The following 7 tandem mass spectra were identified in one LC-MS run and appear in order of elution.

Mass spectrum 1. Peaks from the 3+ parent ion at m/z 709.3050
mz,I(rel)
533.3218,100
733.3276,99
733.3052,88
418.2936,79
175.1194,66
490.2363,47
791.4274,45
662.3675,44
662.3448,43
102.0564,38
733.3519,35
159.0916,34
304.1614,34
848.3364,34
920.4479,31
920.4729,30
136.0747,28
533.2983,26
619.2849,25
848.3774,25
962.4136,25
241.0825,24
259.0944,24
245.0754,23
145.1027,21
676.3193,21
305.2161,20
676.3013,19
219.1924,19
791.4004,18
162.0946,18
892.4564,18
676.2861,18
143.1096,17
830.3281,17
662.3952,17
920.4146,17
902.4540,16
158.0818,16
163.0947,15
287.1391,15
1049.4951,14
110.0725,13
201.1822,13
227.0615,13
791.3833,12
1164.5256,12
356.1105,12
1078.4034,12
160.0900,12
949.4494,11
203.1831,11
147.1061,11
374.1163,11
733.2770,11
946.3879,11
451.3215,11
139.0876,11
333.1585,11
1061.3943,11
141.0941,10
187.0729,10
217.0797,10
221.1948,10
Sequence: [iTRAQ8plex]-LDEEEEDNDGGEWER [high]
PTMs: an iTRAQ 8-plex tag on the N-terminus
Mass error: -4.5 ppm
Protein match: Eukaryotic translation initiation factor 3 subunit C (LOC101090225, A0ABI7ZZD1)
Annotation:
- immonium E, 102.0564
- immonium W, 159.0916
- y1, 175.1194
- GE internal, 187.0729
- DE-CO internal, 217.0797
- EE-H2O internal, 241.0825
- DE internal, 245.0754
- EE internal, 259.0944
- y2-NH3, 287.1391
- y2, 304.1614
- DEE-H2O internal, 356.1105
- DEE internal, 374.1163
- b1, 418.2936
- y3, 490.2363
- b2, 533.3218
- y4, 619.2849
- b3, 662.3675
- y5, 676.3013
- y6, 733.3276
- b4, 791.4004
- y7-H2O, 830.3281
- y7, 848.3364
- a5, 892.4564
- b5-H2O, 902.4540
- b5, 920.4479
- y8, 962.4136
- b6, 1049.4951
- b7, 1164.5256

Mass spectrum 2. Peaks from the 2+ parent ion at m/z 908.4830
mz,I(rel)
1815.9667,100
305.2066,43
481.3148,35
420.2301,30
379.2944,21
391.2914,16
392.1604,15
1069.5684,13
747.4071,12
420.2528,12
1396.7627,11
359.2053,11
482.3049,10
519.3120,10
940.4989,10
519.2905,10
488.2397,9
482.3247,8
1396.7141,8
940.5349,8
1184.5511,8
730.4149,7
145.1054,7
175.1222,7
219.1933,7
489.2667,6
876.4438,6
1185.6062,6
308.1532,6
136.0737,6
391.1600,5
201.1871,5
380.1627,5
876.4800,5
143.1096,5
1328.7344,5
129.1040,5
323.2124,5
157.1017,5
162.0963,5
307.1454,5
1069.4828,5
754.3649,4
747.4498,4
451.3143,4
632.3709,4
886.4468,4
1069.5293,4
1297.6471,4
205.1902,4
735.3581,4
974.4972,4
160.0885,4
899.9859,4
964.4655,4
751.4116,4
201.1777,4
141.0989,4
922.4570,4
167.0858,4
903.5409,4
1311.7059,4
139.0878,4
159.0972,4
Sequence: [iTRAQ8plex]-DVIDEPILEEPSR [high]
PTMs: an iTRAQ 8-plex tag on the N-terminus
Mass error: -3.0 ppm
Protein match: RAD21 cohesin complex component (RAD21, A0ABI7XR14)
Annotation:
- y1, 175.1222
- y3, 359.2053
- y4, 488.2397
- b2, 519.3120
- b4, 747.4071
- precursor-NH3++, 899.9859
- y8, 940.4989
- y9, 1069.5684
- y11, 1297.6471
- b9, 1328.7344
- y12, 1396.7141
- precursor, 1815.9667

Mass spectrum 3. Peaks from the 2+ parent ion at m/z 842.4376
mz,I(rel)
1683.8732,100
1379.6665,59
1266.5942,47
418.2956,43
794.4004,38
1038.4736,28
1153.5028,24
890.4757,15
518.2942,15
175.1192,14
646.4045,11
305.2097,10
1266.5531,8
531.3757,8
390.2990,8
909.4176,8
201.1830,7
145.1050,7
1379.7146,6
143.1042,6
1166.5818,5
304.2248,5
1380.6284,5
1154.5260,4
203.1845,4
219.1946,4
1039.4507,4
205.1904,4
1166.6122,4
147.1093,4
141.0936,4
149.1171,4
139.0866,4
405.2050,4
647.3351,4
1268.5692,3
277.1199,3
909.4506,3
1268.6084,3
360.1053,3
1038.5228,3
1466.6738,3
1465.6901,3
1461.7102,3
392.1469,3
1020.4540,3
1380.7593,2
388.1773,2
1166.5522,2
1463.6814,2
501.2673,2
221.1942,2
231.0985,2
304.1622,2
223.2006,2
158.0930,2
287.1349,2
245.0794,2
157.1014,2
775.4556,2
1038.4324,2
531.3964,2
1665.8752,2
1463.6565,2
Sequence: [iTRAQ8plex]-IIDEDFELTER [high]
PTMs: an iTRAQ 8-plex tag on the N-terminus
Mass error: -3.8 ppm
Protein match: Myosin light chain kinase, smooth muscle (MYLK, A0ABI7XV90)
Annotation:
- y1-NH3, 158.0930
- y1, 175.1192
- TE internal, 231.0985
- FE internal, 277.1199
- y2-NH3, 287.1349
- y2, 304.1622
- intact tag, 305.2097
- DED internal, 360.1053
- y3-NH3, 388.1773
- a1, 390.2990
- EDF internal, 392.1469
- y3, 405.2050
- b1, 418.2956
- y4-NH3, 501.2673
- y4, 518.2942
- b2, 531.3757
- b3, 646.4045
- y5, 647.3351
- b4, 775.4556
- y6, 794.4004
- b5, 890.4757
- y7, 909.4176
- y8-H2O, 1020.4540
- y8, 1038.4736
- y9, 1153.5028
- b7, 1166.5818
- y10, 1266.5942
- precursor, 1683.8732

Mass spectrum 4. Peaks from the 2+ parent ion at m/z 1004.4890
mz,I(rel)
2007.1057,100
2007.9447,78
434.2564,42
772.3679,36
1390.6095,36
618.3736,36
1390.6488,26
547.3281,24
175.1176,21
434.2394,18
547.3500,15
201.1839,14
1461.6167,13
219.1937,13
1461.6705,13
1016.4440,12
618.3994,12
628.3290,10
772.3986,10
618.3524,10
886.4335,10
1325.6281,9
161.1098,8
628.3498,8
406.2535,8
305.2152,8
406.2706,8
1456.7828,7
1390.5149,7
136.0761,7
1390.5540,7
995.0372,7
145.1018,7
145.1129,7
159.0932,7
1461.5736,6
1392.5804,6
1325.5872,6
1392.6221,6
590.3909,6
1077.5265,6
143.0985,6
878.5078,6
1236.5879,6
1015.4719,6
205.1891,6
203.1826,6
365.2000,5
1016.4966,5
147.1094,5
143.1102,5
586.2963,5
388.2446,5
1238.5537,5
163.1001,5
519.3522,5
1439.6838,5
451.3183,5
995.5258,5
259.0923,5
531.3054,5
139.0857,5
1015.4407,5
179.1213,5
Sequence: [iTRAQ8plex]-ELAPYDENWFYTR [high]
PTMs: an iTRAQ 8-plex tag on the N-terminus
Mass error: -2.3 ppm
Protein match: Small ribosomal subunit protein eS19 (JPT2, A0ABI7Z5V8)
Annotation:
- immonium Y, 136.0761
- immonium W, 159.0932
- y1, 175.1176
- intact tag, 305.2152
- a1, 406.2535
- b1, 434.2564
- a2, 519.3522
- b2, 547.3500
- y4, 586.2963
- a3, 590.3909
- b3, 618.3736
- y5, 772.3679
- b5, 878.5078
- y6, 886.4335
- y7, 1015.4719
- b8, 1236.5879
- y10, 1390.6095
- y11, 1461.6167

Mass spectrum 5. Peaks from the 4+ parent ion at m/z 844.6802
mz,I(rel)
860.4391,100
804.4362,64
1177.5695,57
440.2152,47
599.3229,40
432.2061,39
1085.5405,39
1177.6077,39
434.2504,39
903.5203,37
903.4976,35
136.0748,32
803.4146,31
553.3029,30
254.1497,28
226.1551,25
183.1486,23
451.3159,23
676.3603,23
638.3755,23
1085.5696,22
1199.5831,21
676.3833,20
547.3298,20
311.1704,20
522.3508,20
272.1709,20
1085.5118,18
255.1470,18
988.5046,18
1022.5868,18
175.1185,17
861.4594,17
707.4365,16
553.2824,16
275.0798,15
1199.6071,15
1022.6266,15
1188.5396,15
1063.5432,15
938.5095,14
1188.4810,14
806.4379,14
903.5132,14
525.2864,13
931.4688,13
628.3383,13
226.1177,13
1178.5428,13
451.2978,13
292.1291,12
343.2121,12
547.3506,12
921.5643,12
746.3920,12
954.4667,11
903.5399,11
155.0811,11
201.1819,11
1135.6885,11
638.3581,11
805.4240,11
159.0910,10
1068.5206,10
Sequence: [iTRAQ8plex]-ELEQVC[Carbamidomethyl]NPIISGLYQGAGGPGAGGFGAQAPR [high]
PTMs: an iTRAQ 8-plex tag on the N-terminus and carbamidomethylation on C6
Mass error: -2.0 ppm
Protein match: Heat shock protein family A (Hsp70) member 1B (LOC105260573, A0ABI7Y0D6)
Annotation:
- immonium Y, 136.0748
- GP internal, 155.0811
- y1, 175.1185
- PGA internal, 226.1177
- y2-NH3, 255.1470
- y2, 272.1709
- C[Carbamidomethyl]N internal, 275.0798
- YQ internal, 292.1291
- y3, 343.2121
- b1, 434.2504
- y5-NH3, 525.2864
- b2, 547.3298
- y6, 599.3229
- b3, 676.3833
- y7, 746.3920
- y8, 803.4146
- b4, 804.4362
- y9, 860.4391
- b5, 903.5132
- y10, 931.4688
- y11, 988.5046
- b6, 1063.5432
- y12-NH3, 1068.5206
- y12, 1085.5405
- b7, 1177.5695
- y14, 1199.5831

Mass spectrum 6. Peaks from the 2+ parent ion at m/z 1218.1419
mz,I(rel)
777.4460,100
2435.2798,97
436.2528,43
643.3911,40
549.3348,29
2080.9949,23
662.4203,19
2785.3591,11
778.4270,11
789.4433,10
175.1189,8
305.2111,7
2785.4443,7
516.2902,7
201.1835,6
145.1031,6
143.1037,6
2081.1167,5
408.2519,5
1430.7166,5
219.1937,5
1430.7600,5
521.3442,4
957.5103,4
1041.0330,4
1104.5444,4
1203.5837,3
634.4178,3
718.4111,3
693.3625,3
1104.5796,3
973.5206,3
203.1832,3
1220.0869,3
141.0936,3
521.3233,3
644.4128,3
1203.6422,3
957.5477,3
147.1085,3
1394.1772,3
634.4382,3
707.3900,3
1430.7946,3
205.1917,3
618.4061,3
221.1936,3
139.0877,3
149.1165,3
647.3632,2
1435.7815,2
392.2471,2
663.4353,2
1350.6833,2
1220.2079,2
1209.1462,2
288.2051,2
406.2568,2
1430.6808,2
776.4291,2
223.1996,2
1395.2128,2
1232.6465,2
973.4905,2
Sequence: [iTRAQ8plex]-MLLDPMGGIVMTNDGNAILR [high]
PTMs: an iTRAQ 8-plex tag on the N-terminus
Mass error: +0.1 ppm
Protein match: T-complex protein 1 subunit gamma (CCT3, A0ABI7XF76)
Annotation:
- y1, 175.1189
- y2, 288.2051
- intact tag, 305.2111
- a1, 408.2519
- b1, 436.2528
- a2, 521.3442
- b2, 549.3348
- a3, 634.4178
- y6, 643.3911
- b3-H2O, 644.4128
- b3, 662.4203
- b4, 777.4460
- y9, 973.5206
- y10, 1104.5444
- precursor-H2O++, 1209.1462
- b9, 1232.6465
- y14, 1430.7600
- precursor, 2435.2798

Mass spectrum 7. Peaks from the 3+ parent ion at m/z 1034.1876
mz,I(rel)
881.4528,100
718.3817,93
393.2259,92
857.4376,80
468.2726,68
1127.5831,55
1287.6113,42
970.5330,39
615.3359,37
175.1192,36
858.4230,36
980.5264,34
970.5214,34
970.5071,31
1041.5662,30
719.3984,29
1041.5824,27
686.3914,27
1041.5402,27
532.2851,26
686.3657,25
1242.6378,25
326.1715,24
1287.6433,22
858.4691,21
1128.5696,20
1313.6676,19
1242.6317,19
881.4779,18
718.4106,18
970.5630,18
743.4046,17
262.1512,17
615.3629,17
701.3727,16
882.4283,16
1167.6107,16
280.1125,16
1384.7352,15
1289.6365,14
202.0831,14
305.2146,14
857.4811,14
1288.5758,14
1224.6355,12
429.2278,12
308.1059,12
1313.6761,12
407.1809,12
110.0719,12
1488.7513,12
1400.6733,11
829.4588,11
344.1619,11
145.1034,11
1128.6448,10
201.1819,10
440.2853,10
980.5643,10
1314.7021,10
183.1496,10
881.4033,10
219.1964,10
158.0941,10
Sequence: [iTRAQ8plex]-YFAGNLASGGAAGATSLC[Carbamidomethyl]FVYPLDFAR [high]
PTMs: an iTRAQ 8-plex tag on the N-terminus and carbamidomethylation on C18
Mass error: -0.7 ppm
Annotation:
- y1-NH3, 158.0941
- y1, 175.1192
- SGG internal, 202.0831
- C[Carbamidomethyl]F-CO internal, 280.1125
- intact tag, 305.2146
- C[Carbamidomethyl]F internal, 308.1059
- PLD internal, 326.1715
- y3, 393.2259
- a1, 440.2853
- b1, 468.2726
- b2, 615.3359
- b3, 686.3914
- y6-NH3, 701.3727
- y6, 718.3817
- b4, 743.4046
- b5, 857.4376
- y7, 881.4528
- b6, 970.5330
- y8, 980.5264
- b7, 1041.5662
- y9, 1127.5831
- b9-H2O, 1167.6107
- b10-H2O, 1224.6355
- b10, 1242.6378
- y10, 1287.6113
- b11, 1313.6761
- b12, 1384.7352

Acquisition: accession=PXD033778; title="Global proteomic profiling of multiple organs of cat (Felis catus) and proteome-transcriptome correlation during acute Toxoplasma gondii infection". The sample was prepared from Felis catus. Recorded for this sample: time: 7 days post-infection. Proteins were subjected to digestion with trypsin. The instrument used was TripleTOF 5600.